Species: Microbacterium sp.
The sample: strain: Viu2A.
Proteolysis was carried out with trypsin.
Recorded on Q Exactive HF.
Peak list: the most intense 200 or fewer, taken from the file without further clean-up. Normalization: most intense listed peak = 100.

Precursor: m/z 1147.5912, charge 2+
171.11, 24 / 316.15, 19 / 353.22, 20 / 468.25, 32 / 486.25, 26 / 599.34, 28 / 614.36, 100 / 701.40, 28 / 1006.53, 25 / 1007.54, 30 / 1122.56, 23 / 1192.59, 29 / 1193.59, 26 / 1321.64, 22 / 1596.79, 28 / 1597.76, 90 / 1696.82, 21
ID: AVLDSLVFQEADGTFSPWLAK
Confidence: 0.90
PTMs: none; Formula: C107H160N24O32; Theoretical neutral mass: 2293.1630 Da; Precursor error: +2.1 ppm; Intensity explained: 73%; Backbone bonds with an ion: 9 of 20; Stretches of unproven order: A1-V2, L3-S5, F8-Q9, A11-D12, G13-F15, P17-K21
What each peak is:
171.11 → b2
316.15 → LDS internal
468.25 → b5-H2O
486.25 → b5
599.34 → b6
614.36 → y5
701.40 → y6
1006.53 → y9
1007.54 → y9 isotope
1192.59 → y11
1193.59 → y11 isotope
1321.64 → y12
1596.79 → y14